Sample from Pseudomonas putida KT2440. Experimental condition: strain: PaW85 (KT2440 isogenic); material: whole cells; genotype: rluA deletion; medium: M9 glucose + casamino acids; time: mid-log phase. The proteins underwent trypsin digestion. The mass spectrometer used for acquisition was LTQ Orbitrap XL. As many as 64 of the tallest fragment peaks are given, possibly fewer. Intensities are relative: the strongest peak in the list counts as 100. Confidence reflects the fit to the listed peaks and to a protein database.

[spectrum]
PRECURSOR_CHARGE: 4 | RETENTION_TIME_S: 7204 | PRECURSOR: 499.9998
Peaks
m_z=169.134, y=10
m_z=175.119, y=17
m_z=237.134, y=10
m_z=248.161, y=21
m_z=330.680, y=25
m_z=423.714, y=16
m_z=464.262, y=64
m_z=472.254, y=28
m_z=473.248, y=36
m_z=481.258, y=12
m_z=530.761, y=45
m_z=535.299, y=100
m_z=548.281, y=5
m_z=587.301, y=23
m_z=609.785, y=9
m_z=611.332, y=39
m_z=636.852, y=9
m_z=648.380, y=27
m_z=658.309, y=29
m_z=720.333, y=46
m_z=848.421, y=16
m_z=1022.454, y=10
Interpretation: VHINFAPPVTEYHEDTK 90%
Modified residues: none
Error: +0.5 ppm
Explained intensity: 31%
Source protein: Phospholipid/glycerol acyltransferase domain-containing protein (PP_0756, Q88PU2)
Protein's organism: Pseudomonas putida
Order not shown by the fragments: V1-H2, I3-N4, P8-V9, T10-D15, T16-K17
Fragment matches:
mz,ion
464.262,b4
611.332,b5
658.309,y11++
248.161,y2
237.134,b2
1022.454,y8
609.785,y10++
Likely also present: YRLDGDKLAAFAR [z=3] - y1 175.119, y5 535.299, b4 548.281, y6 648.380, b6 720.333, b7 848.421